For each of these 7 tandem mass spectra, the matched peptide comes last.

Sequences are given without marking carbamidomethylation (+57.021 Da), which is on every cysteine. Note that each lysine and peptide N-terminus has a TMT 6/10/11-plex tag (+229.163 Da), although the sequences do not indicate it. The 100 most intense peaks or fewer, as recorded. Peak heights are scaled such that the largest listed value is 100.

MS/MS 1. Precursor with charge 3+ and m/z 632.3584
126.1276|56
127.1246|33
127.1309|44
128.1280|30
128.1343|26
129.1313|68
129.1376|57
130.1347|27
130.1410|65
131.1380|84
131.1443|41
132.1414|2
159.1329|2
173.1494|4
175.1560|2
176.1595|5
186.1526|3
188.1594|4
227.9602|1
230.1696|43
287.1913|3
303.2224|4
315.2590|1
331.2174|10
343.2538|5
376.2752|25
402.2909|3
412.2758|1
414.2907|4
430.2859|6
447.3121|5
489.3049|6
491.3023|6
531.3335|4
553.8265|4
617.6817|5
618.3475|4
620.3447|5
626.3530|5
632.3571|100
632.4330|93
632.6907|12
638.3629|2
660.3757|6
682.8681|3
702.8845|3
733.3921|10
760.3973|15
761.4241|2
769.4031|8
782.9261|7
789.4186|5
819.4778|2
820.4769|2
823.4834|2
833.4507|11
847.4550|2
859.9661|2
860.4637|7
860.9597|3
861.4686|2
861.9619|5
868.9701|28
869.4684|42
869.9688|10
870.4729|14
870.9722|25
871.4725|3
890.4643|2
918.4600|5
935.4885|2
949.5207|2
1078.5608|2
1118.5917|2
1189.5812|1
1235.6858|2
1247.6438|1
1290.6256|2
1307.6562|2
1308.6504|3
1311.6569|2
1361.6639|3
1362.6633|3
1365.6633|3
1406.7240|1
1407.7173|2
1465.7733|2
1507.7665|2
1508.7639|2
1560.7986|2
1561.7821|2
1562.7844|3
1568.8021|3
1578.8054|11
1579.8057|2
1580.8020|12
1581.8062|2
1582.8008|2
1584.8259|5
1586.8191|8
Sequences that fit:
1. TVTEEEKEDK, 99%
Calculated monoisotopic mass: 1894.0504 Da | Observed mass: 1894.053 Da
Ion assignments: 126.1276 (reporter); 127.1246 (reporter); 127.1309 (reporter); 128.1280 (reporter); 128.1343 (reporter); 129.1313 (reporter); 129.1376 (reporter); 130.1347 (reporter); 130.1410 (reporter); 131.1380 (reporter); 131.1443 (reporter); 132.1414 (reporter M+1); 230.1696 (cleaved tag); 303.2224 (a1); 331.2174 (b1); 376.2752 (y1); 402.2909 (a2); 412.2758 (b2-H2O); 430.2859 (b2); 489.3049 (y4^2); 491.3023 (y2); 531.3335 (b3); 553.8265 (y5^2); 618.3475 (y6^2); 620.3447 (y3); 626.3530 (parent-H2O^3); 632.3571 (parent^3); 632.6907 (parent^3 M+1); 638.3629 (b7^2); 660.3757 (b4); 682.8681 (y7^2); 702.8845 (b8^2); 733.3921 (y8^2); 760.3973 (b9^2); 761.4241 (a5); 782.9261 (y9^2); 789.4186 (b5); 890.4643 (a6); 918.4600 (b6); 1235.6858 (y6); 1465.7733 (y8)

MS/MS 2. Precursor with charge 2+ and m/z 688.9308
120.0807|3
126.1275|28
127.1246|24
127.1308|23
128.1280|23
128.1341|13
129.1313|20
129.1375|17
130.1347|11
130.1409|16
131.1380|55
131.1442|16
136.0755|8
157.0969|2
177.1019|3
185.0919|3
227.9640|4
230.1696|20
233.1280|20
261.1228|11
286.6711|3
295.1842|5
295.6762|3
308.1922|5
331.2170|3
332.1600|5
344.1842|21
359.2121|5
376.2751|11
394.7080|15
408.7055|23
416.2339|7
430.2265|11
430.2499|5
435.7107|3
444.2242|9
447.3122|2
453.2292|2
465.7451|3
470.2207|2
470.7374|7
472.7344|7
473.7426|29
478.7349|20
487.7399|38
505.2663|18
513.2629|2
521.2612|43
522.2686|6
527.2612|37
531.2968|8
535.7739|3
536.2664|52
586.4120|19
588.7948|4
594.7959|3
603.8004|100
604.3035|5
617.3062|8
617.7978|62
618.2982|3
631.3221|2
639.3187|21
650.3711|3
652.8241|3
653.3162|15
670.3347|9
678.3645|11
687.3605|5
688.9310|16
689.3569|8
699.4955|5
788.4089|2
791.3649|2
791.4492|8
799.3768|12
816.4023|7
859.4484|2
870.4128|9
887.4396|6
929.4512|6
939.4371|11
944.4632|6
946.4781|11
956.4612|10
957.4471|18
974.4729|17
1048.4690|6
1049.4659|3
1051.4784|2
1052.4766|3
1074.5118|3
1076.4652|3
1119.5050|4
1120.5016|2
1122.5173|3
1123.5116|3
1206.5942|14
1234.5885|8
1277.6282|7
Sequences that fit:
1. EATFLPLK, 90%
Calculated monoisotopic mass: 1375.8481 Da | Observed mass: 1375.847 Da
Ion assignments: 120.0807 (imm F); 126.1275 (reporter); 127.1246 (reporter); 127.1308 (reporter); 128.1280 (reporter); 128.1341 (reporter); 129.1313 (reporter); 129.1375 (reporter); 130.1347 (reporter); 130.1409 (reporter); 131.1380 (reporter); 131.1442 (reporter); 230.1696 (cleaved tag); 331.2170 (a1); 359.2121 (b1); 376.2751 (y1); 430.2499 (b2); 531.2968 (b3); 586.4120 (y3); 650.3711 (a4); 678.3645 (b4); 688.9310 (parent^2); 699.4955 (y4); 791.4492 (b5)

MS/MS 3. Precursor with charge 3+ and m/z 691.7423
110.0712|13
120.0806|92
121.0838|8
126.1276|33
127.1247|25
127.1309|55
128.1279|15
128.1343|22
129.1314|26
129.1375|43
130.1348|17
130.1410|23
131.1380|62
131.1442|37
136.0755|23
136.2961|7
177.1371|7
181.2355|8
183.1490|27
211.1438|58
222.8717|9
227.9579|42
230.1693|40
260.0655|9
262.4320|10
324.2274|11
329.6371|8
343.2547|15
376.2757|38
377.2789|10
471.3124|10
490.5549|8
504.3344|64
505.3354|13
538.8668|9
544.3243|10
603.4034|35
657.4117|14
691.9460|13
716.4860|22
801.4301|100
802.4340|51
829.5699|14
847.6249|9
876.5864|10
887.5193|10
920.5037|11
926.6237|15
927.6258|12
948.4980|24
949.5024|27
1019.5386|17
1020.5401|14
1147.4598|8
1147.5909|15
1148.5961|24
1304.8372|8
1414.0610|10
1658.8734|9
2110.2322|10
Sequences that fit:
1. LQGGTDFAQPLLVQK, 99%
Calculated monoisotopic mass: 2072.2036 Da | Observed mass: 2072.205 Da
Ion assignments: 120.0806 (imm F); 121.0838 (imm F M+1); 126.1276 (reporter); 127.1247 (reporter); 127.1309 (reporter); 128.1279 (reporter); 128.1343 (reporter); 129.1314 (reporter); 129.1375 (reporter); 130.1348 (reporter); 130.1410 (reporter); 131.1380 (reporter); 131.1442 (reporter); 183.1490 (internal PL-CO); 211.1438 (internal PL); 230.1693 (cleaved tag); 324.2274 (internal PLL); 343.2547 (b1); 376.2757 (y1); 377.2789 (y1 M+1); 471.3124 (b2); 504.3344 (y2); 505.3354 (y2 M+1); 603.4034 (y3); 716.4860 (y4); 801.4301 (b6); 802.4340 (b6 M+1); 829.5699 (y5); 920.5037 (a7); 926.6237 (y6); 927.6258 (y6 M+1); 948.4980 (b7); 949.5024 (b7 M+1); 1019.5386 (b8); 1020.5401 (b8 M+1); 1147.5909 (b9)

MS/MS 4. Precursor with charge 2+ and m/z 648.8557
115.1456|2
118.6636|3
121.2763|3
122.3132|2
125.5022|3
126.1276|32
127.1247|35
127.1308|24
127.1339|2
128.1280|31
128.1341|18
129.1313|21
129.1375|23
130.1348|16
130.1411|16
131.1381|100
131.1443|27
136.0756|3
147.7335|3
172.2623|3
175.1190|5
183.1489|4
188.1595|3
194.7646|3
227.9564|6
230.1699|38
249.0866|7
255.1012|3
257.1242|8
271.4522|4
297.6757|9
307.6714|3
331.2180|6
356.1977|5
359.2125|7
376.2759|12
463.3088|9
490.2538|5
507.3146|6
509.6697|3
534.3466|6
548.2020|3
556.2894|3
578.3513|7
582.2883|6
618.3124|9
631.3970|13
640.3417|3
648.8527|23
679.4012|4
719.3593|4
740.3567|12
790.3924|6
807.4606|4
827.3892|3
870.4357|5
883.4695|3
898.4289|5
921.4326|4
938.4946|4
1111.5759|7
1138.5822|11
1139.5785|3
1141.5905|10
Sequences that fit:
1. EMQTAMK, 99%
Calculated monoisotopic mass: 1295.6983 Da | Observed mass: 1295.697 Da
Ion assignments: 126.1276 (reporter); 127.1247 (reporter); 127.1308 (reporter); 127.1339 (reporter); 128.1280 (reporter); 128.1341 (reporter); 129.1313 (reporter); 129.1375 (reporter); 130.1348 (reporter); 130.1411 (reporter); 131.1381 (reporter); 131.1443 (reporter); 230.1699 (cleaved tag); 331.2180 (a1); 359.2125 (b1); 376.2759 (y1); 490.2538 (b2); 507.3146 (y2); 578.3513 (y3); 618.3124 (b3); 640.3417 (parent-NH3^2); 648.8527 (parent^2); 679.4012 (y4); 719.3593 (b4); 790.3924 (b5); 807.4606 (y5); 921.4326 (b6); 938.4946 (y6)

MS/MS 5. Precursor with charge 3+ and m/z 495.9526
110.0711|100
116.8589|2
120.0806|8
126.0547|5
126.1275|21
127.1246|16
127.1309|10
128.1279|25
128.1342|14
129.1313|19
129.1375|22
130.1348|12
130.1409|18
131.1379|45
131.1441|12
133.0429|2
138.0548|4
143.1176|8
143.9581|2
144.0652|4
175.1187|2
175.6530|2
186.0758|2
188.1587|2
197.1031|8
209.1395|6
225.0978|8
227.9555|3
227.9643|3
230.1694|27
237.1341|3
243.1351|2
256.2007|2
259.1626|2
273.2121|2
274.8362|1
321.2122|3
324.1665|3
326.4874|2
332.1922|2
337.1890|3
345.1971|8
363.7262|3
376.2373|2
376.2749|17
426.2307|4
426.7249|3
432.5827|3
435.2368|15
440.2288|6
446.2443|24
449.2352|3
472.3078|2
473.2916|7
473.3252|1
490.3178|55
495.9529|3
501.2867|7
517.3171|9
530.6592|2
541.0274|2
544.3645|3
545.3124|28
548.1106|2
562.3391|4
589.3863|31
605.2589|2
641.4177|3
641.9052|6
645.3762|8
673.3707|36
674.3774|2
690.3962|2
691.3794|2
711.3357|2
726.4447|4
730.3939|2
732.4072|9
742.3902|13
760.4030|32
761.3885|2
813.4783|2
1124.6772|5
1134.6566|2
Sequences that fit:
1. DTVQSHVNK, 99%
Calculated monoisotopic mass: 1484.8353 Da | Observed mass: 1484.836 Da
Ion assignments: 110.0711 (imm H); 126.1275 (reporter); 127.1246 (reporter); 127.1309 (reporter); 128.1279 (reporter); 128.1342 (reporter); 129.1313 (reporter); 129.1375 (reporter); 130.1348 (reporter); 130.1409 (reporter); 131.1379 (reporter); 131.1441 (reporter); 197.1031 (internal SH-CO); 209.1395 (internal HV-CO); 225.0978 (internal SH); 230.1694 (cleaved tag); 237.1341 (internal HV); 324.1665 (internal SHV); 345.1971 (b1); 363.7262 (y4^2); 376.2749 (y1); 440.2288 (b6-H2O^2); 446.2443 (b2); 449.2352 (b6^2); 472.3078 (y2-H2O); 473.2916 (y2-NH3); 490.3178 (y2); 495.9529 (parent^3); 517.3171 (a3); 545.3124 (b3); 589.3863 (y3); 645.3762 (a4); 673.3707 (b4); 674.3774 (b4 M+1); 726.4447 (y4); 732.4072 (a5); 742.3902 (b5-H2O); 760.4030 (b5); 813.4783 (y5)

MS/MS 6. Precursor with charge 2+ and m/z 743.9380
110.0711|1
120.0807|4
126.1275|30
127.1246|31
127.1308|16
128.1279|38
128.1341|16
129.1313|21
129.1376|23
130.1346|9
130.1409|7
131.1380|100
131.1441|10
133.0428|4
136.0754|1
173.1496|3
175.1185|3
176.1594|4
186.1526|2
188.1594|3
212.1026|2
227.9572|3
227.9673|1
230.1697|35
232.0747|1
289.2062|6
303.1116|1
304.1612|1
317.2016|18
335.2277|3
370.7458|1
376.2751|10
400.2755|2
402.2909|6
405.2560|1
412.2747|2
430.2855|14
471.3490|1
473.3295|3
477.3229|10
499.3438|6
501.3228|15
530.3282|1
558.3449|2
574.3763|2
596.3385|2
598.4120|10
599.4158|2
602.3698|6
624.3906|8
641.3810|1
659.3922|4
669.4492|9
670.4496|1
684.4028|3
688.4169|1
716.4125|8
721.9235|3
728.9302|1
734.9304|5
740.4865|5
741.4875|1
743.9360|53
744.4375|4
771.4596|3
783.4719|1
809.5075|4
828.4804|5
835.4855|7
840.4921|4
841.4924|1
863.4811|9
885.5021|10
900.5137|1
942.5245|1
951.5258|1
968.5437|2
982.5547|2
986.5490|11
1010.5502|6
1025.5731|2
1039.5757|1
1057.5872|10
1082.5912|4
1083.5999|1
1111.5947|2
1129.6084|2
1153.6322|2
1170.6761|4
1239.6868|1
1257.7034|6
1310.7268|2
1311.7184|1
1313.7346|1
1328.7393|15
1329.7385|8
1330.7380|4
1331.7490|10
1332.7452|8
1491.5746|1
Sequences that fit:
1. SLATGGFFTK, 99%
Calculated monoisotopic mass: 1485.8597 Da | Observed mass: 1485.861 Da
Ion assignments: 120.0807 (imm F); 126.1275 (reporter); 127.1246 (reporter); 127.1308 (reporter); 128.1279 (reporter); 128.1341 (reporter); 129.1313 (reporter); 129.1376 (reporter); 130.1346 (reporter); 130.1409 (reporter); 131.1380 (reporter); 131.1441 (reporter); 230.1697 (cleaved tag); 289.2062 (a1); 317.2016 (b1); 376.2751 (y1); 402.2909 (a2); 412.2747 (b2-H2O); 430.2855 (b2); 473.3295 (a3); 477.3229 (y2); 501.3228 (b3); 574.3763 (a4); 602.3698 (b4); 624.3906 (y3); 641.3810 (b5-H2O); 659.3922 (b5); 688.4169 (a6); 716.4125 (b6); 734.9304 (parent-H2O^2); 743.9360 (parent^2); 744.4375 (parent^2 M+1); 771.4596 (y4); 828.4804 (y5); 835.4855 (a7); 863.4811 (b7); 885.5021 (y6); 968.5437 (y7-H2O); 982.5547 (a8); 986.5490 (y7); 1010.5502 (b8); 1039.5757 (y8-H2O); 1057.5872 (y8); 1083.5999 (a9); 1111.5947 (b9); 1170.6761 (y9)

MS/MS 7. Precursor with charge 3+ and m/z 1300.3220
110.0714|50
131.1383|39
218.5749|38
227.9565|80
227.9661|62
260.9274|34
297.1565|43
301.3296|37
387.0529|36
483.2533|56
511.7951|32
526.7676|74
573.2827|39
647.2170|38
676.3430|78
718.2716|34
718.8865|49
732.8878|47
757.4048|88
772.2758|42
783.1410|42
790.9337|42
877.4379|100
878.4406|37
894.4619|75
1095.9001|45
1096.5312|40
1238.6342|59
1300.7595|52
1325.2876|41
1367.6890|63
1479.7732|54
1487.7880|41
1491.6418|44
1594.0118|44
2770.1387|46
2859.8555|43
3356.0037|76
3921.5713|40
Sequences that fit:
1. NNDALHASLEGLVQECDNPLLQTLFPSGSSTSVR, 90%
Calculated monoisotopic mass: 3897.9370 Da | Observed mass: 3897.944 Da
Ion assignments: 110.0714 (imm H); 131.1383 (reporter); 483.2533 (b7^2); 526.7676 (b8^2); 573.2827 (b3); 676.3430 (b11^2); 732.8878 (b12^2); 757.4048 (b5); 877.4379 (y9); 878.4406 (y9 M+1); 894.4619 (b6); 1238.6342 (y12); 1479.7732 (y14)

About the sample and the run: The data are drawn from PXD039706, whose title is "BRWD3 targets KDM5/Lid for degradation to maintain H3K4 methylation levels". The analysed material came from Drosophila melanogaster. Recorded for this sample: material: embryos; time: 18-24 h after egg laying; extract: anti-HA immunoprecipitation; mixed conditions: BRWD3-HA IP and Oregon-R control IP, 3 replicates each. The protease used was trypsin. Acquisition: HCD on Orbitrap Fusion.